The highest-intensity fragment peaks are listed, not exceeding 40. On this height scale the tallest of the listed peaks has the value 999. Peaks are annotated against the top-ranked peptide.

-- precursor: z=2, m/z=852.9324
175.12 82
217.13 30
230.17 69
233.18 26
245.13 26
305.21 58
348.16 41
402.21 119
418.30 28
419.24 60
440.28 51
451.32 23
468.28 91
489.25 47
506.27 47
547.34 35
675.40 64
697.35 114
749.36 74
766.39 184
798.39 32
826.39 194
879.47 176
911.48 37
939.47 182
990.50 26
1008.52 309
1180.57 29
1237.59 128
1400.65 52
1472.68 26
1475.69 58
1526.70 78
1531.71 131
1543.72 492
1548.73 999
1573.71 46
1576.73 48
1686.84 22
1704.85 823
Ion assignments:
| m/z | ion |
|---|---|
| 175.12 | y1+ +R |
| 419.24 | y3+ +PF |
| 506.27 | y4+ +S |
| 766.39 | y6+ +PY |
| 879.47 | y7+ +I |
| 1008.52 | y8+ +E |
| 1180.57 | y10+ +GD |
| 1237.59 | y11+ +G |
| 468.28 | b1+ +[TMTpro]-Y |
| 697.35 | b4+ +GGD |
| 826.39 | b5+ +E |
| 939.47 | b6+ +I |
| 402.21 | y3-NH3+ |
| 489.25 | y4-NH3+ |
| 749.36 | y6-NH3+ |
| 990.50 | y8-H2O+ |
| 440.28 | a1+ |
| 798.39 | a5+ |
| 911.48 | a6+ |
| 1704.85 | precursor+ |
| 348.16 | internal PYS |
| 305.21 | whole tag |
ID: [TMTpro]-YGGDEIPYSPFR [99%]
Modified residues: a TMTpro tag on the N-terminus | Mass error: +1.3 ppm | Explained intensity: 56% | Bonds covered: 8 of 11 | Precursor neutral mass: 1703.850 Da | Residues whose order the peaks leave open: G3-D4, P7-Y8, P10-F11

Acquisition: Species: Python bivittatus. The study asks how post-prandial cardiac hypertrophy in Burmese pythons regresses during fasting after a meal. Python ventricular tissue from several feeding timepoints (2 pythons per timepoint, 2 preparations per ventricle) was profiled by TMT-based proteomics alongside transcriptomics, and FoxO1 function was tested in cultured cardiomyocytes treated with post-fed python plasma. Conditions of this sample: material: heart ventricle tissue; mixed: pooled feeding timepoints (TMT multiplex). The peptides result from digestion with trypsin. Mass spectrometer used: Q Exactive HF-X. The software merged each recognised isotope cluster into one peak at charge 1.